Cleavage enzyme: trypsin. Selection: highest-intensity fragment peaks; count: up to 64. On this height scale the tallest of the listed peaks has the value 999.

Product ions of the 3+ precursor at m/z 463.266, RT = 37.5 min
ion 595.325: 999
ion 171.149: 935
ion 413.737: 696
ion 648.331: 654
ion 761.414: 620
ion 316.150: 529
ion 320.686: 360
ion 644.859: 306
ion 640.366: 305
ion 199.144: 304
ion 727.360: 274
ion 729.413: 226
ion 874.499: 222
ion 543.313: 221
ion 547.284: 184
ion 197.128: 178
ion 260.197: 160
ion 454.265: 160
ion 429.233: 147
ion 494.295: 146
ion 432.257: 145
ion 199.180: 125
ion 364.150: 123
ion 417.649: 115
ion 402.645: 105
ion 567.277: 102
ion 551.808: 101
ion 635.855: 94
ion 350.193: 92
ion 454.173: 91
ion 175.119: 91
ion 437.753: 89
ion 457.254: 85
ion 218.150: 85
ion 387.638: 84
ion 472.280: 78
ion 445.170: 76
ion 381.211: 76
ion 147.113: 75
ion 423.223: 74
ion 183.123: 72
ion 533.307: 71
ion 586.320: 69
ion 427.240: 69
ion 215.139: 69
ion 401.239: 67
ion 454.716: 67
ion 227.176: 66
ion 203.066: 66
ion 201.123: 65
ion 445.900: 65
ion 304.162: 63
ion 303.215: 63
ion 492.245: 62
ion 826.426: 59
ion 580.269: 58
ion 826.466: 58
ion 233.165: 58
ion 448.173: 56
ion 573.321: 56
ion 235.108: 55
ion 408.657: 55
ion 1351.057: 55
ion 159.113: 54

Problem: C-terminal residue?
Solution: Residue: lysine (K).

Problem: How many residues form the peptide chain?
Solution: Number of residues: 12.

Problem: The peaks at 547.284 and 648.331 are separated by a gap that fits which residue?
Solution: With a residue mass of 101.048, threonine (T) matches the gap of 101.047.

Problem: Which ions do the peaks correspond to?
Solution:
y1 147.113
y2 303.215
y3 432.257
y4 547.284
y5 648.331
y6 761.414
y6 2+ 381.211
y7 874.499
y7 2+ 437.753
y8 2+ 494.295
y9 2+ 551.808
y10 2+ 595.325
y11 2+ 644.859
b2 199.144
y10-H2O 2+ 586.320
y11-H2O 2+ 635.855
a2 171.149
int. LT-H2O 197.128
int. LL-CO 199.180
int. SD 203.066
int. LT 215.139
int. LL 227.176
int. SDL 316.150
int. SDLL 429.233

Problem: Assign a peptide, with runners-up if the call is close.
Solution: VVSDLLLTDERK, very strong

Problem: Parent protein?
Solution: Adenylate cyclase, putative (TGME49_270865, S8EYF2), residues 1810 to 1821.

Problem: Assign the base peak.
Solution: The peak at m/z 595.325 is y10 2+: the last 10 residues (SDLLLTDERK), charge 2+.